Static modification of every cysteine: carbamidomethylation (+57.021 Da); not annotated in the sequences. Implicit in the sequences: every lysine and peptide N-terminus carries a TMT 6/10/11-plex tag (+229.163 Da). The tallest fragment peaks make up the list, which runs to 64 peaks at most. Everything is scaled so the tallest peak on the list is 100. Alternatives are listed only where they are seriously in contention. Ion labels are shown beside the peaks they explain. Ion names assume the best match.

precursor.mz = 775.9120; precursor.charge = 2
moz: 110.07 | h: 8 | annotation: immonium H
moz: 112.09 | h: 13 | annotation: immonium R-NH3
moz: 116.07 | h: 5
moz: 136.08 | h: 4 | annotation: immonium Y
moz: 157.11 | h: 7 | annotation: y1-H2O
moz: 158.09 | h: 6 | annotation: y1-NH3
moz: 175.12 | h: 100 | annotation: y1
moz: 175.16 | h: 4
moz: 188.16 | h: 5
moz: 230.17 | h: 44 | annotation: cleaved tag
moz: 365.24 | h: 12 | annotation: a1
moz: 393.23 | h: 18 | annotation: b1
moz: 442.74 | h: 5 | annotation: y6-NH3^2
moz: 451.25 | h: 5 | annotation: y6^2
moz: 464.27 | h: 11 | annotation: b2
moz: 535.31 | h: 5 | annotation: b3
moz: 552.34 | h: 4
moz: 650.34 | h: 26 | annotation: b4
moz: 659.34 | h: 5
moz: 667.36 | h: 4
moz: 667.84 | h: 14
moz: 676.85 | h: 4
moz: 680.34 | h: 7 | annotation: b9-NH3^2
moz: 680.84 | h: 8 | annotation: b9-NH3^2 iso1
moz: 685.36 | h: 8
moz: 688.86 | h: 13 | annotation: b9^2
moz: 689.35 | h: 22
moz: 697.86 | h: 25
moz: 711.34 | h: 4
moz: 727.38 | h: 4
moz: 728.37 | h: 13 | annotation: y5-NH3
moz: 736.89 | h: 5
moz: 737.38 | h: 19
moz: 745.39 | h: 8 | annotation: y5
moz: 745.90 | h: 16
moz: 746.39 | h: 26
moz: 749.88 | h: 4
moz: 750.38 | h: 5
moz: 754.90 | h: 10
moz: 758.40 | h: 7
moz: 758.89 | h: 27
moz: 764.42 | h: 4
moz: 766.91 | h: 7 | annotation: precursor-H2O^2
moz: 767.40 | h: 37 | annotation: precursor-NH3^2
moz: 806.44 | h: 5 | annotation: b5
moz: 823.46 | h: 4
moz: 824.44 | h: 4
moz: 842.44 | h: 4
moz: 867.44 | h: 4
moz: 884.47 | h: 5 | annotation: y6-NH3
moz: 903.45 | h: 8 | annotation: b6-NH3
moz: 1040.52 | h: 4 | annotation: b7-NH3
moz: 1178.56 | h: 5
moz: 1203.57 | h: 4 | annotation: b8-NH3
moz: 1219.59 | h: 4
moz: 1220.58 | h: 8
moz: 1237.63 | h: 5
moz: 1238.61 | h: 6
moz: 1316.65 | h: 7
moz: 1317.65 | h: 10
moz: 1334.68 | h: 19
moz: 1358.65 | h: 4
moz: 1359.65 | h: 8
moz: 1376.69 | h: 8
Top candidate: YAADRNHYRR
How sure: 0.99
Calculated monoisotopic mass: 1549.8065 Da | Error: +1.9 ppm | Protein's organism: Mus musculus | Residues the ladder does not order: N6-R9

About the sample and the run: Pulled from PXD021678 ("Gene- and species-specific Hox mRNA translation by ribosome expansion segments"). The sample was sourced from Mus musculus. The study asks how a stem-loop in the 5' UTR of mouse Hoxa9 mRNA recruits ribosomes through rRNA expansion segment ES9S. RNA-protein complexes were pulled down with 4xS1m-aptamer fusion RNAs (Hoxa9 elements P3 and P4 in C3H/10T1/2 cell lysate; Hoxa9 IRES180 and an unrelated viral IRES in E11.5 embryo lysate) against an aptamer-only control, and quantified by TMT 6plex. Experimental condition: strain: C3H/10T1/2; material: cell lysate; extract: 4xS1m aptamer RNA pulldown, RNase A eluate. Enzymatic digestion was performed using trypsin. Peptides were fragmented with HCD and the spectra were recorded on LTQ Orbitrap Elite.